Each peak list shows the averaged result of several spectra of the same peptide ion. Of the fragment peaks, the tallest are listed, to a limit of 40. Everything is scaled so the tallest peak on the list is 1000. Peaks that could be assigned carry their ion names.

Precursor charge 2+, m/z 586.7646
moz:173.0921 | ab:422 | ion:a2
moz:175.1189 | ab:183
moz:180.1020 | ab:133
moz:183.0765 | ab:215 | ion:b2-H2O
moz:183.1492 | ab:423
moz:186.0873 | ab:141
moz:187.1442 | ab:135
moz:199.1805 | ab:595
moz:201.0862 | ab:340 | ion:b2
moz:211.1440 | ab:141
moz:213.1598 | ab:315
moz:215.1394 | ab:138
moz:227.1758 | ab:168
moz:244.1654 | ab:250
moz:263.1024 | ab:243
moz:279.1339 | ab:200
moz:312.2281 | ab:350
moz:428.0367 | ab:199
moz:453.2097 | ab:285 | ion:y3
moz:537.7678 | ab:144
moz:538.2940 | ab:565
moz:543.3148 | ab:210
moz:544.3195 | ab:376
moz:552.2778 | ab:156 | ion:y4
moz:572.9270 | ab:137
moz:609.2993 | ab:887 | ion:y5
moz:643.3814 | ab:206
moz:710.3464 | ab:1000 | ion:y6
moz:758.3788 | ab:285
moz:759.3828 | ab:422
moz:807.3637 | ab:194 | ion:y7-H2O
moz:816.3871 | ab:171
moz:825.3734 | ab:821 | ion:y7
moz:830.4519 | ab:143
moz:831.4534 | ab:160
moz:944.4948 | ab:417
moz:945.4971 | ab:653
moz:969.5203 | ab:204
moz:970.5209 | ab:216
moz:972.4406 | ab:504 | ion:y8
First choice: EAFDTGVRYD
Match probability: 0.99
Modified residues: none
Theoretical neutral mass: 1171.5146 Da
Organism: Escherichia coli
Order not shown by the fragments: E1-A2, R8-D10

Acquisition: Species of origin: Escherichia coli. Fragmentation technique: HCD.